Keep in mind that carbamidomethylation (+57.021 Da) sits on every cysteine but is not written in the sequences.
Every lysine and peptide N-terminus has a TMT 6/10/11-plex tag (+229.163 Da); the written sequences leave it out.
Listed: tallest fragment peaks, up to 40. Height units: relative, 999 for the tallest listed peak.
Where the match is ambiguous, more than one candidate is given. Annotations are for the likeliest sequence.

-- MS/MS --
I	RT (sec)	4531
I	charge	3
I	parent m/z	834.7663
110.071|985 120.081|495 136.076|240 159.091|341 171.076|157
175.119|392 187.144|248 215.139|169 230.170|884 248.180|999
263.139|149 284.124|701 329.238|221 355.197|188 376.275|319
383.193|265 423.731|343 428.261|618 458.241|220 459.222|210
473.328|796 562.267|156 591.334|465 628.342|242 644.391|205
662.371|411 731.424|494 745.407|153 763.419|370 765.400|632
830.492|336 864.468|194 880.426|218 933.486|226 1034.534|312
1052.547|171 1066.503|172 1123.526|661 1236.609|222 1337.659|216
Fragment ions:
y1 175.119
y4 428.261
y6 628.342
y7 765.400
y8 880.426
y9 1066.503
y10 1123.526
y10(2+) 562.267
y11 1236.609
y12 1337.659
b1 329.238
b3 591.334
b4 662.371
b5 763.419
b6 864.468
b8 1052.547
b5-H2O 745.407
b7-H2O 933.486
b8-H2O 1034.534
int(TL-CO) 187.144
int(TL) 215.139
int(EGP) 284.124
int(EGPV) 383.193
int(TIGW) 458.241
imm. H 110.071
imm. F 120.081
imm. W 159.091
whole tag 230.170
First choice: VFDATTSTLTIGWDHAEGPVR (0.99)
PTMs: only the fixed ones
Elemental formula: C109[13C]4H173N28[15N]O35
Monoisotopic mass: 2501.2753 Da
Share of listed intensity explained: 70%
Bond coverage: 15 of 20
Source protein: Collagen alpha-1(XII) chain (col12a1b, A0A669BA85)
Organism: Oreochromis niloticus
Measured neutral mass: 2501.277 Da
Residues whose order the peaks leave open: F2-D3, S7-T8, A16-E17, G18-V20

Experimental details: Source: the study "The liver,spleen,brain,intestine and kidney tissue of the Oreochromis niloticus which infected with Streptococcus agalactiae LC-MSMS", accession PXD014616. Species: Oreochromis niloticus niloticus. Protease: trypsin. Precursors were fragmented using HCD; instrument: Q Exactive.